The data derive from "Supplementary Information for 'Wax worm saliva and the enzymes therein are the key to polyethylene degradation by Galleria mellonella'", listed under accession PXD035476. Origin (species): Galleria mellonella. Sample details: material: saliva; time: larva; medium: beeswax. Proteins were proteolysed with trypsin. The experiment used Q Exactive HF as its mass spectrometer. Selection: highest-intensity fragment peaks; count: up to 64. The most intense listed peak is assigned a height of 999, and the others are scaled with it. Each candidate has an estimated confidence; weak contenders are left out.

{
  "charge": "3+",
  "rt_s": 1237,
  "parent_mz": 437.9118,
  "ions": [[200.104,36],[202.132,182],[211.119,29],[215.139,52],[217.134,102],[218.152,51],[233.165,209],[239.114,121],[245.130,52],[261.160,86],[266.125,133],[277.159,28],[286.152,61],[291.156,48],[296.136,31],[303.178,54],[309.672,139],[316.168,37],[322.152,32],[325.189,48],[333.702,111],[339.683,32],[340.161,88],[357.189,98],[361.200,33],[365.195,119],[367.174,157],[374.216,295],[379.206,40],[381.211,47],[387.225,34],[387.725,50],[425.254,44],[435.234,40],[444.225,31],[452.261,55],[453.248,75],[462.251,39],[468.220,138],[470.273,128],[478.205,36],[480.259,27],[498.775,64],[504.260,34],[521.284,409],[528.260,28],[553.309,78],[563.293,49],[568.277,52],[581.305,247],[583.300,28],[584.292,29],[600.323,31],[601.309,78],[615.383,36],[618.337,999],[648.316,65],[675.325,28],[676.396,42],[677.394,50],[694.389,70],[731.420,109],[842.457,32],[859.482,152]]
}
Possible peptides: {"LTTHQIPFAQR": "almost certain"}
Molecular formula: C59H94N18O16
Monoisotopic mass: 1310.7095 Da
Error: +3.1 ppm
Explained intensity: 71%
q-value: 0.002
From protein: Arylphorin-like (LOC113516215, A0ABM3N0F0)
Protein positions: 306-316
Protein's organism: Galleria mellonella
Order taken from the database: L1-T2, Q10-R11
Fragment ions: 200.104 [internal-AQ] | 211.119 [internal-TH-28] | 215.139 [b2] | 217.134 [internal-PF-28] | 239.114 [internal-TH] | 245.130 [internal-PF] | 266.125 [internal-HQ] | 286.152 [y2-17] | 291.156 [b5(2+)] | 303.178 [y2] | 309.672 [y5(2+)] | 316.168 [internal-PFA] | 322.152 [internal-TTH-18] | 340.161 [internal-TTH] | 357.189 [y3-17] | 367.174 [internal-THQ] | 374.216 [y3] | 425.254 [a4] | 435.234 [b4-18] | 444.225 [internal-PFAQ] | 453.248 [b4] | 468.220 [internal-TTHQ] | 480.259 [internal-THQI] | 498.775 [y8(2+)] | 504.260 [y4-17] | 521.284 [y4] | 553.309 [a5] | 563.293 [b5-18] | 581.305 [b5] | 601.309 [y5-17] | 618.337 [y5] | 694.389 [b6] | 731.420 [y6] | 842.457 [y7-17] | 859.482 [y7]